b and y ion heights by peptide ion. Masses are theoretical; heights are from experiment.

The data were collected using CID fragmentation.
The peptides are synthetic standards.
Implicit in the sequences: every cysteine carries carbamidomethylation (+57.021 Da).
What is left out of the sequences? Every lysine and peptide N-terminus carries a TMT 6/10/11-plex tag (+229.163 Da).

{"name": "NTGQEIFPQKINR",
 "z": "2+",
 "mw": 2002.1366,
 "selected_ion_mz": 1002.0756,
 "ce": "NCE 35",
 "mz": [344.213, 402.246, 445.261, 502.282, 566.345, 630.341, 751.438, 759.504, 779.949, 801.456, 830.473, 857.998, 872.468, 887.562, 915.020, 984.615, 1019.536, 1116.589, 1131.684, 1244.768, 1373.810, 1501.869, 1558.890, 1601.905, 1659.938, 1714.989, 1829.032],
 "intensity": [90, 30, 90, 40, 20, 120, 20, 529, 40, 90, 90, 80, 470, 60, 200, 999, 400, 20, 340, 270, 170, 40, 130, 40, 70, 40, 140],
 "annotation": ["b1", "y3", "b2", "b3", "y7++", "b4", "y10++", "y4", "y11++", "b10++", "y12++", "b11++", "b6", "y5", "b12++", "y6", "b7", "b8", "y7", "y8", "y9", "y10", "y11", "b10", "y12", "b11", "b12"]}

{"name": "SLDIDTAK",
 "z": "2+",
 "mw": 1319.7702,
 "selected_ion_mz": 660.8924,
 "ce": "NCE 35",
 "mz": [317.202, 376.276, 430.286, 447.313, 502.795, 545.313, 548.361, 773.424, 776.472, 874.472, 891.498, 945.509, 1004.583],
 "intensity": [90, 200, 90, 80, 10, 999, 899, 859, 659, 70, 150, 100, 120],
 "annotation": ["b1", "y1", "b2", "y2", "y7++", "b3", "y3", "b5", "y5", "b6", "y6", "b7", "y7"]}

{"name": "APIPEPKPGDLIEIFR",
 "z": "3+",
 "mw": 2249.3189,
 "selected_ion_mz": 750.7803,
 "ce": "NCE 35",
 "mz": [301.207, 322.187, 395.745, 398.260, 435.271, 453.258, 481.769, 511.344, 530.295, 564.314, 596.379, 608.397, 644.905, 673.416, 677.398, 730.929, 737.440, 757.451, 787.471, 790.482, 821.972, 834.492, 844.013, 870.498, 905.509, 908.535, 927.040, 962.531, 965.077, 975.567, 1038.611, 1059.583, 1191.750, 1345.824, 1416.841, 1513.894, 1642.937, 1739.989],
 "intensity": [260, 10, 10, 40, 210, 30, 60, 190, 80, 90, 819, 60, 90, 310, 180, 779, 999, 619, 110, 529, 120, 70, 180, 420, 80, 160, 60, 50, 120, 869, 310, 470, 30, 60, 10, 30, 20, 30],
 "annotation": ["b1", "y2", "y6++", "b2", "y3", "y7++", "y8++", "b3", "y9++", "y4", "b7++", "b4", "b8++", "b9++", "y5", "b10++", "b5", "y11++", "b11++", "y6", "y12++", "b6", "b12++", "y13++", "y7", "b13++", "y14++", "y8", "b14++", "y15++", "b15++", "y9", "b7", "b9", "y10", "y11", "y12", "y13"]}

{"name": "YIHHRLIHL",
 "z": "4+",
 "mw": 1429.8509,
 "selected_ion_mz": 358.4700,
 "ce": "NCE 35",
 "mz": [132.102, 263.501, 269.161, 309.187, 312.850, 322.192, 326.219, 346.882, 388.240, 390.721, 393.234, 394.748, 433.926, 463.278, 468.772, 506.318, 525.314, 581.856, 643.377],
 "intensity": [61, 30, 30, 121, 15, 106, 182, 30, 61, 15, 91, 469, 999, 197, 45, 212, 91, 545, 45],
 "annotation": ["y1", "y6+++", "y2", "y7+++", "b5+++", "b3++", "y5++", "y8+++", "b7+++", "b4++", "b1", "y6++", "b8+++", "y7++", "b5++", "b2", "b6++", "b7++", "b3"]}